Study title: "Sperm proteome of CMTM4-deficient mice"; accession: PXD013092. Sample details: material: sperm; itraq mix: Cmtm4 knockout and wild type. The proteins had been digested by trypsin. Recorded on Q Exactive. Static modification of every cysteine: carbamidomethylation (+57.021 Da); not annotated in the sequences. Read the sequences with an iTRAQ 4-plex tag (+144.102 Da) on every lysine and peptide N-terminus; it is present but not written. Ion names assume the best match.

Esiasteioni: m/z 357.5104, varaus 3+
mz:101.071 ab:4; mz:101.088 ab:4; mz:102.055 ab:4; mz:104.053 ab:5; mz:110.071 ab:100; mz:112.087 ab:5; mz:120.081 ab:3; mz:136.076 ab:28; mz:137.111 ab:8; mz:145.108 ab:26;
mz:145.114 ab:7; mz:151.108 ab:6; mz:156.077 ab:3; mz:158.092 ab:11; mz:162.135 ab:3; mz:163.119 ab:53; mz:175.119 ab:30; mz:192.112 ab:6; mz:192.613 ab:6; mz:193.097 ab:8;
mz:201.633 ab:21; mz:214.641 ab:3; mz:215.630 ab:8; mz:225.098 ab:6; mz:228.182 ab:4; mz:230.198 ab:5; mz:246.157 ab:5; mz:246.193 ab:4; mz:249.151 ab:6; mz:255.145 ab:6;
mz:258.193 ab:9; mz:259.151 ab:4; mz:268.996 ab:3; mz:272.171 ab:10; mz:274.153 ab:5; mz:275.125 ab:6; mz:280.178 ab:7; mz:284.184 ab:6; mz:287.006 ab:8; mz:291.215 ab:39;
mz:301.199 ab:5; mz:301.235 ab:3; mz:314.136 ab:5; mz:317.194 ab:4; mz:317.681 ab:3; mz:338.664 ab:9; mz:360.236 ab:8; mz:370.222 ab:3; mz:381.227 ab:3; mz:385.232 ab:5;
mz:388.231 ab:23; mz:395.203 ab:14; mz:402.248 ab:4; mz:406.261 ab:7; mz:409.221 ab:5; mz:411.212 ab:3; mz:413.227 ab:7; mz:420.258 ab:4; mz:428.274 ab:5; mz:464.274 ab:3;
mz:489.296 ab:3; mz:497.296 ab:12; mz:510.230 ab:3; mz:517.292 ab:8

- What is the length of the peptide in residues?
  Residue count: 7.

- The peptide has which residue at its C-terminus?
  That is arginine (R).

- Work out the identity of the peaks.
  102.06 imm(E), 104.05 imm(M), 112.09 imm(R-NH3), 136.08 imm(Y), 145.11 tag ion, 151.11 b1^2+, 158.09 y1-NH3, 175.12 y1, 215.63 b2^2+, 338.66 b4^2+, 395.20 y3, 413.23 b2-NH3, 510.23 y4

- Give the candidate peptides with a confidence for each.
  {"REMDGYR": 0.99}

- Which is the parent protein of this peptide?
  UDP-glucose:glycoprotein glucosyltransferase 1 (Uggt1, Q6P5E4), residues 1390 to 1396.

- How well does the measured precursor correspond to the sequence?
  The theoretical m/z is 357.5105, which gives an error of -0.3 ppm.

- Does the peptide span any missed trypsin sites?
  1 left uncut: after R1.